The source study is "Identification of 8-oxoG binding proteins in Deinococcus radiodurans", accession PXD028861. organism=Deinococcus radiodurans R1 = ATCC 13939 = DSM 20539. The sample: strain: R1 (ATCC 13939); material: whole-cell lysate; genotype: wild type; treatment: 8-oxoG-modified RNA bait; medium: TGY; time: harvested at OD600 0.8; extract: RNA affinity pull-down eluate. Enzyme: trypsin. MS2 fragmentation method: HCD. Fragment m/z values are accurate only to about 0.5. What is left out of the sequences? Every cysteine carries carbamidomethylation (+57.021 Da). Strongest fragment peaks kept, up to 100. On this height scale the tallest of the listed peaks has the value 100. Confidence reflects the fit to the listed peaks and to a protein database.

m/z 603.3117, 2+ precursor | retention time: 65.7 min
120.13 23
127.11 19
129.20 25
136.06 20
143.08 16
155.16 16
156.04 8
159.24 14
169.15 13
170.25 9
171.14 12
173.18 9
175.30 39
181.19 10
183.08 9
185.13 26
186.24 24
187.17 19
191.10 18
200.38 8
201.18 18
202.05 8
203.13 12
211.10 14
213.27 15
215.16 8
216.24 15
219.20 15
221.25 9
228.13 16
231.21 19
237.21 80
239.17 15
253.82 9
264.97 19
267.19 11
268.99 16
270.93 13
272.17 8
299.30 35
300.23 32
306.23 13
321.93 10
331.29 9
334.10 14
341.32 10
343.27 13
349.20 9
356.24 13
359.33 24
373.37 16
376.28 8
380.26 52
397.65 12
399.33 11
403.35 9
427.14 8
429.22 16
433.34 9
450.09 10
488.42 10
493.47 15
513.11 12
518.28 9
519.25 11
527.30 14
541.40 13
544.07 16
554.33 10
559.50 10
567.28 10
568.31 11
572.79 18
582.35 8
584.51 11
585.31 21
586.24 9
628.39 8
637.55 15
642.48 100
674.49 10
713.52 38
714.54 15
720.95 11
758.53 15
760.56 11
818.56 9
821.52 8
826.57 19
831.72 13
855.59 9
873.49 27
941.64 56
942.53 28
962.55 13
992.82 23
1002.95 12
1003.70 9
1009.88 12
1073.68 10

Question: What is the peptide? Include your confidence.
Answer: TYDLAPADALR 99%

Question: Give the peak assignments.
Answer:
- 175.30: y1
- 359.33: y3
- 642.48: y6
- 321.93: y6 2+
- 713.52: y7
- 826.57: y8
- 941.64: y9
- 380.26: b3
- 493.47: b4
- 341.32: y3-H2O
- 237.21: a2
- 714.54: y7 M+1
- 942.53: y9 M+1

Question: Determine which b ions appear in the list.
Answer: b3 and b4.

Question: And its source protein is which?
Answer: PqqD family protein (DR_B0071, Q9RZP9), residues 55 to 65.

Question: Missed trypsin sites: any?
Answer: It has none.